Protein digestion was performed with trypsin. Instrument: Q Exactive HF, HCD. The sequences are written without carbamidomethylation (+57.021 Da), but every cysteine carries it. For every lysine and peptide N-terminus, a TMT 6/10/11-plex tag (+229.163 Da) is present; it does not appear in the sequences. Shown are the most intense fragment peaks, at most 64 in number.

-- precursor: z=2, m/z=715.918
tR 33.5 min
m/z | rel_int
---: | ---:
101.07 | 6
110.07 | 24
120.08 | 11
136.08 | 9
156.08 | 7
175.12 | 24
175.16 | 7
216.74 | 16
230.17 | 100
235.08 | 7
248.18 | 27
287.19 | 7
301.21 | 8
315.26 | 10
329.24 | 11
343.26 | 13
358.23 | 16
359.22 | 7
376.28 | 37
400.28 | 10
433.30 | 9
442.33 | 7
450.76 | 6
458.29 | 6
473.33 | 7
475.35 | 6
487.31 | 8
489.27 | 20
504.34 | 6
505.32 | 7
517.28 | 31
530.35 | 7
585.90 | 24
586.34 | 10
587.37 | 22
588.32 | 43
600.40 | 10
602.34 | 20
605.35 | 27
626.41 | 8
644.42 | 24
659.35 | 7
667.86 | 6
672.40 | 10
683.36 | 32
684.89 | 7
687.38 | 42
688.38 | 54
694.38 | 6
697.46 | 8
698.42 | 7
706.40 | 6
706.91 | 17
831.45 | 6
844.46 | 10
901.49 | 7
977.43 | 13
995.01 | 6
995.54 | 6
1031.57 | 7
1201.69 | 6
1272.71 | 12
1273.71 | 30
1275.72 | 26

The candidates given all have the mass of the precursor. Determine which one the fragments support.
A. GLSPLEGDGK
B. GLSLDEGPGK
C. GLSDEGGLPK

B: GLSLDEGPGK.

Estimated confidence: 99%
Labelled peaks:
intact tag: 230.17
b1: 287.19
y1: 376.28
b2: 400.28
y2: 433.30
b3: 487.31
y3: 530.35
y4: 587.37
b4: 600.40
precursor-H2O²⁺: 706.91
y6: 831.45
b6: 844.46
b7: 901.49
y8: 1031.57